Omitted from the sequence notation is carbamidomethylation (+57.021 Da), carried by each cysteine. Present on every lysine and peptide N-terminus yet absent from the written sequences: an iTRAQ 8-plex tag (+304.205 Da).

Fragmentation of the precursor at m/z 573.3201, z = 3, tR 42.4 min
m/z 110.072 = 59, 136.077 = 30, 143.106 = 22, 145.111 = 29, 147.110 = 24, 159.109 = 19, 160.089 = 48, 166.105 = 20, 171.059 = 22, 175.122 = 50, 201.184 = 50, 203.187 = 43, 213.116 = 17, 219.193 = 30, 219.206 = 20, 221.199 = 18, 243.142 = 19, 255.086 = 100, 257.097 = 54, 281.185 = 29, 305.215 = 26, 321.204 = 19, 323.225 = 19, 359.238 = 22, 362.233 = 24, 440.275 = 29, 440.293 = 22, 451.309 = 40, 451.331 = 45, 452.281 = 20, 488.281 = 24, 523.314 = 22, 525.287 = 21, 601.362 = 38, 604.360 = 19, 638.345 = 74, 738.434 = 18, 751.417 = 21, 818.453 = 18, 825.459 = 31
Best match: FADLAASHLEALR 0.99
Mods: only the fixed ones
Formula: C70[13C]7H124N21[15N]O22
Monoisotopic mass: 1716.9466 Da
Precursor mass error: -4.7 ppm
Matched intensity: 32%
Protein: Tumor suppressor candidate gene 1 protein homolog (Tusc1, Q673H1)
Observed mass: 1716.938 Da
Stretches of unproven order: A11-L12
Peak labels: 110.072 is immonium H | 175.122 is y1 | 305.215 is intact tag | 359.238 is y3 | 452.281 is b1 | 488.281 is y4 | 523.314 is b2 | 601.362 is y5 | 638.345 is b3 | 738.434 is y6 | 751.417 is b4 | 825.459 is y7

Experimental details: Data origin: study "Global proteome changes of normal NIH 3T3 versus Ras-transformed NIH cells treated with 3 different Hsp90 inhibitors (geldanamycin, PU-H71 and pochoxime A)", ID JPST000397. The origin of the sample is Mus musculus. Sample details: material: cultured fibroblast cells; time: 24 h treatment; medium: DMEM with 10% fetal bovine serum; mixed in run: normal NIH-3T3 and Ras-transformed NIH-3T3 cells treated with vehicle (DMSO), geldanamycin, PU-H71 or pochoxime A. Protein digestion was performed with trypsin. Instrument = TripleTOF 5600.